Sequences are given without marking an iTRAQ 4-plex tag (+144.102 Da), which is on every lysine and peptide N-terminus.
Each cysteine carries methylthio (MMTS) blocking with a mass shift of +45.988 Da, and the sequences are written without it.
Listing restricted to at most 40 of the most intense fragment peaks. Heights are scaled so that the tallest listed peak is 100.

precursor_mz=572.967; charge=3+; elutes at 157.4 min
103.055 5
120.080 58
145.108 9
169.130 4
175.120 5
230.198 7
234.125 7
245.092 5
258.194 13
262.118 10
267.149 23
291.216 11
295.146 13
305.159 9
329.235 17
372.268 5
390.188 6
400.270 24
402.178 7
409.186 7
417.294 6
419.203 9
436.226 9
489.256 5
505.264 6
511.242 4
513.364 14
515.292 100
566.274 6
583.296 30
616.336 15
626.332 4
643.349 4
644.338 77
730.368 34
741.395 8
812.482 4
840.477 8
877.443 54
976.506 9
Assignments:
  175.120 y(1)
  436.226 y(3)
  583.296 y(4)
  730.368 y(5)
  877.443 y(6)
  976.506 y(7)
  258.194 b(1)
  329.235 b(2)
  400.270 b(3)
  515.292 b(4)
  644.338 b(5)
  741.395 b(6)
  305.159 y(2)-NH3
  419.203 y(3)-NH3
  566.274 y(4)-NH3
  626.332 b(5)-H2O
  230.198 a(1)
  372.268 a(3)
  234.125 internal-FN-CO
  262.118 internal-FN
  267.149 internal-FF-CO
  295.146 internal-FF
  409.186 internal-FFN
  120.080 imm(F)
  145.108 intact tag
Leading candidate: LAADEPVFFFNFR
Match confidence: moderate, 65%
Also possible: IAADEPVFFFNFR - very low, 30%
Mass alone cannot separate the I and L versions.
Measured neutral mass: 1715.879 Da

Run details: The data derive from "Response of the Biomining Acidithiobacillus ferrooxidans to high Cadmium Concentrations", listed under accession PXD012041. The sample derives from Acidithiobacillus ferrooxidans ATCC 53993. Sample conditions: strain: ATCC 53993; material: cells; itraq mix: control (114), adapted to 100 mM CdSO4 (115), 60 min shock in 75 mM CdSO4 (116). The digestion used trypsin. Note that the instrument was TripleTOF 5600.